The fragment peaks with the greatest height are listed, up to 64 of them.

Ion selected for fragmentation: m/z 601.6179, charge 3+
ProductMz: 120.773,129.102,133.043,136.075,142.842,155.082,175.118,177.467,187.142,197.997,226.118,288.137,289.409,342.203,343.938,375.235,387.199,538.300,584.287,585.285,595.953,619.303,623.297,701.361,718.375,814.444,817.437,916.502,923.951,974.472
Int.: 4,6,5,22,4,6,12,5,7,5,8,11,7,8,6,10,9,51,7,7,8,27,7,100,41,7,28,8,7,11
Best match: QANKEEEC(cam)IYYLSR - highly likely
Chemical formula: C77H119N21O27S
Calculated mass: 1801.8305 Da
Precursor error: +0.8 ppm
Annotated peaks:
| m/z | ion |
|---|---|
| 133.04 | imm. C(cam) |
| 136.08 | imm. Y |
| 175.12 | y1 |
| 375.24 | y3 |
| 538.30 | y4 |
| 701.36 | y5 |
| 814.44 | y6 |
| 974.47 | y7 |

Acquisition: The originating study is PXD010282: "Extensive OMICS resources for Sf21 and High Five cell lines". The study's record names Spodoptera frugiperda and Trichoplusia ni. Recorded for this sample: strain: High Five; material: cells; extract: tryptic peptides, high pH reversed-phase prefractionated; method: MaxQuant Andromeda peak list, HCD FTMS. Proteolysis was carried out with trypsin. Processing: isotope clusters collapsed and converted to charge 1; other peaks left as measured.